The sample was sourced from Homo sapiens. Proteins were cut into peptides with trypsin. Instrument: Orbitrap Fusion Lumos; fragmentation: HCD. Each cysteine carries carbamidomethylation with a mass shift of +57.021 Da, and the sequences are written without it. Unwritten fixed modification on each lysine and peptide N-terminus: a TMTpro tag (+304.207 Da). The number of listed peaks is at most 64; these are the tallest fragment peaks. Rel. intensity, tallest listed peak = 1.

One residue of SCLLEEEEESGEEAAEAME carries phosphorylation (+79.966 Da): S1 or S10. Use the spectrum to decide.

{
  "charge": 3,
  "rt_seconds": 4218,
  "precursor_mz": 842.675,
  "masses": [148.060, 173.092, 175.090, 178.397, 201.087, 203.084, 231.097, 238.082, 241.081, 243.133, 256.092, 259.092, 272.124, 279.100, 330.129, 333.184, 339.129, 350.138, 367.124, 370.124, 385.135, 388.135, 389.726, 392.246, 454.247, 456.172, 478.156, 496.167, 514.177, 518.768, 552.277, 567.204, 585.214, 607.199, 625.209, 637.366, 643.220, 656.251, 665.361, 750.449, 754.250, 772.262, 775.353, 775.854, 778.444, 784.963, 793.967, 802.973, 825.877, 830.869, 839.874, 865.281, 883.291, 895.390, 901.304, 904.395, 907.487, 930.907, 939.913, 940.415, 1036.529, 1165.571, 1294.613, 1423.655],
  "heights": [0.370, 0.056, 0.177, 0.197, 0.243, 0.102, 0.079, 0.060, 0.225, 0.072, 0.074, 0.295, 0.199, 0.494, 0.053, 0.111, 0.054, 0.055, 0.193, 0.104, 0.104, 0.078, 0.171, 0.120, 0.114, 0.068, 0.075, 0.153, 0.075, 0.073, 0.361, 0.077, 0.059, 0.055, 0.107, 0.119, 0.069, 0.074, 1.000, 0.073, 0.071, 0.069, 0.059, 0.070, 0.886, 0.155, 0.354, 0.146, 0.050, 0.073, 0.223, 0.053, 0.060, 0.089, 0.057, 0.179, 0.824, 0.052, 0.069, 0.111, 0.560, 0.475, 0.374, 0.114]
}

b3 at 665.361, b4 at 778.444 and b5 at 907.487 will fit S10 but will not fit S1. The site of modification is S10; the peptide is SCLLEEEEES(+79.97)GEEAAEAME.

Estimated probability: 99%
Peak assignments:
ion	m/z
y1	148.06
y2	279.10
y3	350.14
b1	392.25
b2	552.28
b3	665.36
b4	778.44
b5	907.49
b6	1036.53
b7	1165.57
b8	1294.61
b9	1423.66
a3	637.37
a4	750.45
internal-EA-CO	173.09
internal-AM-CO	175.09
internal-EA	201.09
internal-AM	203.08
internal-EE-CO	231.10
internal-EE-H2O	241.08
internal-LE	243.13
internal-EE	259.09
internal-EAA	272.12
internal-EEA	330.13
internal-EEE-H2O	370.12
internal-EEE	388.14